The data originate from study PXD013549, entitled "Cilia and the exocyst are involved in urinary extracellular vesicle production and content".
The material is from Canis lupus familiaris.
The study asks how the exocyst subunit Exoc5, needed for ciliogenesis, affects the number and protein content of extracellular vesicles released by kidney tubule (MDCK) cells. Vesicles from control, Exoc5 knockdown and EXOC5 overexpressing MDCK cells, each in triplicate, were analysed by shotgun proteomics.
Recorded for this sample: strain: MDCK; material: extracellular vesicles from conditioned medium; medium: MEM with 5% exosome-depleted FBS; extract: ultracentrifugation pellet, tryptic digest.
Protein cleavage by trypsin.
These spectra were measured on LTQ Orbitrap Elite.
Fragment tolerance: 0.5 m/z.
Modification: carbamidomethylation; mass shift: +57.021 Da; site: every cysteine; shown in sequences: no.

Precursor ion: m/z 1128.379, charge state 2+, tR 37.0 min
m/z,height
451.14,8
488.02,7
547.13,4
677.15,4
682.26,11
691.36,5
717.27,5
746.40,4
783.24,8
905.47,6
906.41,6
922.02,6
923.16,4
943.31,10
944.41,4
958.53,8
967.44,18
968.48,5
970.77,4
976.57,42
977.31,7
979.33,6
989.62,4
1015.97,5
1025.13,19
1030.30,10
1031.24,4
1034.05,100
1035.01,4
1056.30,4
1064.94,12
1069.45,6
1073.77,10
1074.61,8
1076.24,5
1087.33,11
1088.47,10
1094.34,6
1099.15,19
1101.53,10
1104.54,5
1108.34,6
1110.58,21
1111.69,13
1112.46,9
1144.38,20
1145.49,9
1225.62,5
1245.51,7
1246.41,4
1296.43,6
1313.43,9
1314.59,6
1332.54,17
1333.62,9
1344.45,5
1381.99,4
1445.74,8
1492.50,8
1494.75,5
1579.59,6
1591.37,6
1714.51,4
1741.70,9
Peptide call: [Acetyl]-M[Oxidation]DPDCSCSTGGSCTCAGSCK, 0.99
Modified residues: acetylation on the N-terminus and oxidation on M1
Chemical formula: C80H130N26O38S6
Monoisotopic mass: 2254.7364 Da
Share of listed intensity explained: 53%
Bond coverage: 13 of 19
Residues whose order the peaks leave open: P3-C5, C15-A16, G17-K20
Peak annotations:
451.14: y4
682.26: y6
783.24: y7
943.31: y8
1030.30: y9
1087.33: y10
1144.38: y11
1245.51: y12
1332.54: y13
1492.50: y14
1579.59: y15
976.57: y18²⁺
1034.05: y19²⁺
677.15: b5
1313.43: b12
1069.45: y10-H2O
967.44: y18-H2O²⁺
1094.34: b9-H2O
944.41: y8 13C
1031.24: y9 13C
1145.49: y11 13C
1246.41: y12 13C
1333.62: y13 13C